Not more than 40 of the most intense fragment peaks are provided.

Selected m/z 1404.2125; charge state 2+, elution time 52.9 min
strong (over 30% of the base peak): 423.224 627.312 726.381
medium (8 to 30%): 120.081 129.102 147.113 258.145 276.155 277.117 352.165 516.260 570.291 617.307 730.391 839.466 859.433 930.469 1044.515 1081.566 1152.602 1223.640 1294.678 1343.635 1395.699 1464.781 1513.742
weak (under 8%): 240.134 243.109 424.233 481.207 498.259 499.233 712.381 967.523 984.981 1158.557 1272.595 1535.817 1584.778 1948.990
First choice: KMGAQTIEANNNAGIAAANQIVGFFEK [high, 99%]
PTMs: none; Chemical formula: C122H195N35O39S; Calculated mass: 2806.4072 Da; Mass error: +1.2 ppm; Cleavages seen: 21 of 26; Protein match: Phosphoglycerate dehydrogenase (PCOR1329_LOCUS46319, A0ABN9UAK7); Residues: 282-308; Observed mass: 2806.410 Da; Order taken from the database: K1-Q5, G14-I15
Identified fragments:
- 147.113: y(1)
- 276.155: y(2)
- 423.224: y(3)
- 570.291: y(4)
- 627.312: y(5)
- 726.381: y(6)
- 839.466: y(7)
- 967.523: y(8)
- 1081.566: y(9)
- 1152.602: y(10)
- 1223.640: y(11)
- 1294.678: y(12)
- 1464.781: y(14)
- 1535.817: y(15)
- 1948.990: y(19)
- 516.260: b(5)
- 617.307: b(6)
- 730.391: b(7)
- 859.433: b(8)
- 930.469: b(9)
- 1044.515: b(10)
- 1158.557: b(11)
- 1272.595: b(12)
- 1343.635: b(13)
- 1513.742: b(15)
- 1584.778: b(16)
- 984.981: b(20)++
- 129.102: y(1)-H2O
- 258.145: y(2)-H2O
- 499.233: b(5)-NH3
- 712.381: b(7)-H2O
- 1395.699: prec-NH3++
- 243.109: internal NQ
- 277.117: internal FE
- 352.165: internal GFF
- 481.207: internal GFFE
- 120.081: immonium F

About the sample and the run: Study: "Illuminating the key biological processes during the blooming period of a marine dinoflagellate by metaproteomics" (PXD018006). The sample was taken from Prorocentrum donghaiense. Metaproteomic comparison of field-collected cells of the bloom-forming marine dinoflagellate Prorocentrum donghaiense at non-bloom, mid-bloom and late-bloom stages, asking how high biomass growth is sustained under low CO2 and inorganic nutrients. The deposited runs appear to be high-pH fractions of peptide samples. Conditions of this sample: material: cells (field phytoplankton); setting: coastal sea, dinoflagellate bloom area; extract: tryptic peptides, high-pH reversed-phase fraction. Proteins were proteolysed with trypsin. MS2 spectra: HCD, acquired on Q Exactive HF.